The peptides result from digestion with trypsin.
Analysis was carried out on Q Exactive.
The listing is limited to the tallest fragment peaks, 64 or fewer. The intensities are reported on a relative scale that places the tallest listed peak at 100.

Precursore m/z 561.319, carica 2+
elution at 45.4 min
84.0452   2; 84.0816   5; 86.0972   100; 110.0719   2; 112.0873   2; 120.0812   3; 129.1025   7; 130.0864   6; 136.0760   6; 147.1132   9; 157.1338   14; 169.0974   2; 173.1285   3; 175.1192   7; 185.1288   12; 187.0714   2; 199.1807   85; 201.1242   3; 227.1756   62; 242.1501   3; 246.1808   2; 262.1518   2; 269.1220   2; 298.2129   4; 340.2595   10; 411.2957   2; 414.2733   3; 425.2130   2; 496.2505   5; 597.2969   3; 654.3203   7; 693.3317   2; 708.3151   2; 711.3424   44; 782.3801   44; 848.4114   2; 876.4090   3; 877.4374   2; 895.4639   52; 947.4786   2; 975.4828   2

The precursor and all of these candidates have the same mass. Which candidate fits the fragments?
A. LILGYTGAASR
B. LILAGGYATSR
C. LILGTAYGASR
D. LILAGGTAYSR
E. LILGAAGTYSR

Answer: D

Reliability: secure, 99%
Peak labels: 86.0972 -> imm(L/I), 112.0873 -> imm(R-NH3), 136.0760 -> imm(Y), 157.1338 -> internal-LA-CO, 175.1192 -> y1, 185.1288 -> internal-LA, 199.1807 -> a2, 227.1756 -> b2, 242.1501 -> internal-LAG, 262.1518 -> y2, 298.2129 -> internal-ILA, 340.2595 -> b3, 411.2957 -> b4, 425.2130 -> y3, 496.2505 -> y4, 597.2969 -> y5, 654.3203 -> y6, 693.3317 -> y7-H2O, 711.3424 -> y7, 782.3801 -> y8, 895.4639 -> y9